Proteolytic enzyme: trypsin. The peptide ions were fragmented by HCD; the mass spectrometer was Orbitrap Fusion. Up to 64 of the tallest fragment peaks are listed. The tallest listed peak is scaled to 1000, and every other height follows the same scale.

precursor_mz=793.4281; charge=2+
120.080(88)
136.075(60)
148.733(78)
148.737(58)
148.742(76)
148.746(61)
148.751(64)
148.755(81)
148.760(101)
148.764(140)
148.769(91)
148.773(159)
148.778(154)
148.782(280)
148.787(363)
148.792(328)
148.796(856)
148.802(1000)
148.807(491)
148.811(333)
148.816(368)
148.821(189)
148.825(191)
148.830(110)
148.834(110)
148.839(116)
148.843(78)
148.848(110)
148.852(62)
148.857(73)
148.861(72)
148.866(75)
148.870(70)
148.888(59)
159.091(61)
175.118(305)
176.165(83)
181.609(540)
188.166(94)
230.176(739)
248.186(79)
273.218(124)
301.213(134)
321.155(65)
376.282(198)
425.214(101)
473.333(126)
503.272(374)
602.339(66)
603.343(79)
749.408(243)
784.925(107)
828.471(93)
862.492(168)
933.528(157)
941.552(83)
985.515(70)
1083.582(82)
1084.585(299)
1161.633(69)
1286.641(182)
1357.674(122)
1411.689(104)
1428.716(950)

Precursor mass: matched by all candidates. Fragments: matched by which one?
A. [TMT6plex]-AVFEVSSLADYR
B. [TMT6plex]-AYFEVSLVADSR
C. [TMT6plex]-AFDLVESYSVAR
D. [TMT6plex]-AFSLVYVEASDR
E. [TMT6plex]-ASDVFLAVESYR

Selected: E, [TMT6plex]-ASDVFLAVESYR. Matched ions (b and y): 3 for A, 2 for B, 2 for C, 2 for D and 10 for E.

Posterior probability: 99%
Peak identities: 503.272 b3 | 175.118 y1 | 749.408 b5 | 862.492 b6 | 933.528 b7 | 301.213 b1 | 784.925 precursor-NH3²⁺ | 425.214 y3 | 120.080 imm F | 1083.582 y9 | 1161.633 b9 | 602.339 b4 | 321.155 y2-NH3 | 136.075 imm Y